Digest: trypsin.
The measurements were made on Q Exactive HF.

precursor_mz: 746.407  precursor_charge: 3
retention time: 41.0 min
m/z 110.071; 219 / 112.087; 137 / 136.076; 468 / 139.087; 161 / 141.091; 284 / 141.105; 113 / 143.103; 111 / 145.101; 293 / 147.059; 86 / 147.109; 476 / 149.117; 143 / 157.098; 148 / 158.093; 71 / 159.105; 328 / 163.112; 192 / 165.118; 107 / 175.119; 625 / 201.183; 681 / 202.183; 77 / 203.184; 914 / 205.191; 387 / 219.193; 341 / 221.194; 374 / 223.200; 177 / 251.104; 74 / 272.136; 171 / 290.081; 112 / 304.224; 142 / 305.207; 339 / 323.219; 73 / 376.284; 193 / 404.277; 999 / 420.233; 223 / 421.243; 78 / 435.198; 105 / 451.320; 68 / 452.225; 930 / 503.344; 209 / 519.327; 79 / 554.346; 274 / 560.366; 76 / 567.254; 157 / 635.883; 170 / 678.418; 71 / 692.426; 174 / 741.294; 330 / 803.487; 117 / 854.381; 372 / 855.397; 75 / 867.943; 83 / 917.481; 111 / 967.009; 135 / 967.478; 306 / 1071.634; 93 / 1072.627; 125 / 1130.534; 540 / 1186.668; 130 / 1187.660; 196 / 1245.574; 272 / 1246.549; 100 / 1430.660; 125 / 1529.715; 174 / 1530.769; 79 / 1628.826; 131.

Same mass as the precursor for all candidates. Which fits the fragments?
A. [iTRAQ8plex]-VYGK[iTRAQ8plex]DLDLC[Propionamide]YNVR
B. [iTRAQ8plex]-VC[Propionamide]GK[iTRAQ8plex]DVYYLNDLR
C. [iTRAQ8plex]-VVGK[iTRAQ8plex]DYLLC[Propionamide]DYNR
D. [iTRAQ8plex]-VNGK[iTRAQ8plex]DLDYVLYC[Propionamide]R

Chosen: C ([iTRAQ8plex]-VVGK[iTRAQ8plex]DYLLC[Propionamide]DYNR). The counts of b and y ions that match are 3 for A, 3 for B, 16 for C and 3 for D.

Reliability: fairly confident
Peak identities: 112.09 Imm-R-NH3 | 136.08 Imm-Y | 157.10 int VG | 158.09 y1-NH3 | 175.12 y1 | 272.14 y2-NH3 | 290.08 int C[Propionamide]D | 376.28 a1 | 404.28 b1 | 435.20 y3-NH3 | 452.23 y3 | 503.34 b2 | 554.35 b5(2+) | 560.37 b3 | 567.25 y4 | 635.88 b6(2+) | 692.43 b7(2+) | 741.29 y5 | 854.38 y6 | 867.94 y11(2+) | 917.48 y12(2+) | 967.48 y7 | 1130.53 y8 | 1245.57 y9